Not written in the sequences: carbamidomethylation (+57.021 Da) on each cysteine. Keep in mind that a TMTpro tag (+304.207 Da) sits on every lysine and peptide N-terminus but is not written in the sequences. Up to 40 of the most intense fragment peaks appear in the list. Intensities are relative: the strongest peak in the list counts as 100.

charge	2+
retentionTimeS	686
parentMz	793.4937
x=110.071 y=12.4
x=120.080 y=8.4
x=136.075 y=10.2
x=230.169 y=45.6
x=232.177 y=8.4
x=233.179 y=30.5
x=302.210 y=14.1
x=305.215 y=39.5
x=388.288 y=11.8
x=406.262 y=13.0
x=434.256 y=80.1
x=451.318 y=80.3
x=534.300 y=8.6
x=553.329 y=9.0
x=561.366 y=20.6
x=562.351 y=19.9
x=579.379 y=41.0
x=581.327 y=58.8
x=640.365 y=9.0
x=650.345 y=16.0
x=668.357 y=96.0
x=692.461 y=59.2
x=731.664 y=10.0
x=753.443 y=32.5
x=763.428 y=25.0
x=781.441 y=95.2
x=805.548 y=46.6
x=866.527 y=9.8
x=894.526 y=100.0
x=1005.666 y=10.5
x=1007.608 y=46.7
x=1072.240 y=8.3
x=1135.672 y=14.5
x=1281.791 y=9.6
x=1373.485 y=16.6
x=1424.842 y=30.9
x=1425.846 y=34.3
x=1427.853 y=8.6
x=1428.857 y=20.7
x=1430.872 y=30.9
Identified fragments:
y1 +K	451.318
y2 +Q	579.379
y3 +L	692.461
y4 +L	805.548
y6 +SI	1005.666
b1 +E	434.256
b2 +F	581.327
b3 +S	668.357
b4 +I	781.441
b5 +L	894.526
b6 +L	1007.608
b7 +Q	1135.672
y2-18	561.366
y2-17	562.351
b3-18	650.345
b4-18	763.428
a1	406.262
a2	553.329
a3	640.365
a4	753.443
a5	866.527
F immonium	120.080
tag ion	305.215
Proposed sequence: EFSILLQK (very strong, 99%)
Calculated mass: 1584.9736 Da | Error: -0.5 ppm | Intensity explained: 75% | Bonds covered: 7 of 7 | Neutral mass: 1584.973 Da | Residues the ladder does not order: none

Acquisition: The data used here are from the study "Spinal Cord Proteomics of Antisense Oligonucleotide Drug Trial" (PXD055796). The material is from Homo sapiens. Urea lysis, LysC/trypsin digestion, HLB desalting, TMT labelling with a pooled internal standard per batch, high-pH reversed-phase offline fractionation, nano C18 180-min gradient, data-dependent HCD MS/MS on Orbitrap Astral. Sample conditions: run type: fraction series; material: spinal cord tissue; extract: high-pH reversed-phase peptide fraction; fraction: 24. Protease: trypsin. Measured on Orbitrap Astral (HCD).